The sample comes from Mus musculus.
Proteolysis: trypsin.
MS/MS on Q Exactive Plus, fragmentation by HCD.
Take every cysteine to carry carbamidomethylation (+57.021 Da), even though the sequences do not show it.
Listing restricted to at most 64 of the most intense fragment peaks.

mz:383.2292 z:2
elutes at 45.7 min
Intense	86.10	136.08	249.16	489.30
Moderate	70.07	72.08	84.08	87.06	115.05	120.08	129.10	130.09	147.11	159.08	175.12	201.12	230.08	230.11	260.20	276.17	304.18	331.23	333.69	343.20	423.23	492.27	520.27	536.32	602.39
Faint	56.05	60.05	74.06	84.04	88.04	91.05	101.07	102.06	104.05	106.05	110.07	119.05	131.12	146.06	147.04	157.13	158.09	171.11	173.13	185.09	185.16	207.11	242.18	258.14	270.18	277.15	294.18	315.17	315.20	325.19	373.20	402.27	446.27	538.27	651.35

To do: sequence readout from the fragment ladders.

With a charge of 2+, the precursor at m/z 383.2292 amounts to 764.444 Da as a neutral molecule.

y series, C-terminal residue first, counted from water plus a proton (19.018):
y1 147.11: +128.09 = K
y2 260.20: +113.09 = L/I
y3 331.23: +71.03 = A
y4 402.27: +71.04 = A
y5 489.30: +87.03 = S
y6 602.39: +113.09 = L/I
Last y ion to whole peptide (MH+): 163.06 = Y

Calculated mass 764.443 Da; matched peptide YLSAALK. The ladders do not distinguish L from I.

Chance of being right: 0.99
Peaks accounted for:
- 60.05: immonium S
- 84.08: immonium K-NH3
- 86.10: immonium L/I
- 129.10: y1-H2O
- 130.09: y1-NH3
- 136.08: immonium Y
- 147.11: y1
- 159.08: internal-SA
- 173.13: internal-LS-CO
- 201.12: internal-LS
- 230.11: internal-SAA
- 242.18: y2-H2O
- 249.16: a2
- 260.20: y2
- 277.15: b2
- 331.23: y3
- 343.20: internal-LSAA
- 402.27: y4
- 489.30: y5
- 602.39: y6
Probably mixed in: GGDLFTR (2+, m/z 383.20): b2 115.05, y1 175.12, b3 230.08, y2 276.17, y3 423.23, y4 536.32, y5 651.35